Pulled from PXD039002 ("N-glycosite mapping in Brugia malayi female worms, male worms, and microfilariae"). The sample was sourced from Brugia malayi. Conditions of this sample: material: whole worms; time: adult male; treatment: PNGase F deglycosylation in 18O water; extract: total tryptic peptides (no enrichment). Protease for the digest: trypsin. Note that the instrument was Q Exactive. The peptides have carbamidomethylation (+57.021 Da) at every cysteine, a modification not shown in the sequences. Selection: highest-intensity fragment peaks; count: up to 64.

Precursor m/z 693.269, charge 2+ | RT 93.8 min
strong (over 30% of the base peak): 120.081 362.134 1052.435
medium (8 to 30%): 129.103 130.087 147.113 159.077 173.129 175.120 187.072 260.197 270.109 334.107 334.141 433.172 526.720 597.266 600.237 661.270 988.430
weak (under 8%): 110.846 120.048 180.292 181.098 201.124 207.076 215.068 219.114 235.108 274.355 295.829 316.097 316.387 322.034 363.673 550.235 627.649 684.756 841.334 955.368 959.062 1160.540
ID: GEM[+15.9949]PNDESTM[+15.9949]SR
Conf.: almost certain
Modified residues: oxidation on M3 and oxidation on M10
Formula: C51H84N16O25S2
Calculated monoisotopic mass: 1384.5235 Da
Bond coverage: 5 of 11
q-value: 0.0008
From protein: Uncharacterized protein (Bma-clik-1, A0A7I4NMH9)
Protein positions: 275-286
Neutral mass: 1384.523 Da
Order not fixed by the main ion series: G1-E2, P4-N5, D6-E7, S8-S11
Interpreted peaks: 159.08 a2, 175.12 y1, 187.07 b2, 270.11 b3-CH4SO, 316.10 b3-H2O, 334.11 b3, 526.72 y9²⁺, 597.27 y5, 600.24 y10²⁺, 661.27 precursor-CH4SO²⁺, 684.76 precursor-NH3²⁺, 841.33 y7, 988.43 y9-CH4SO, 1052.44 y9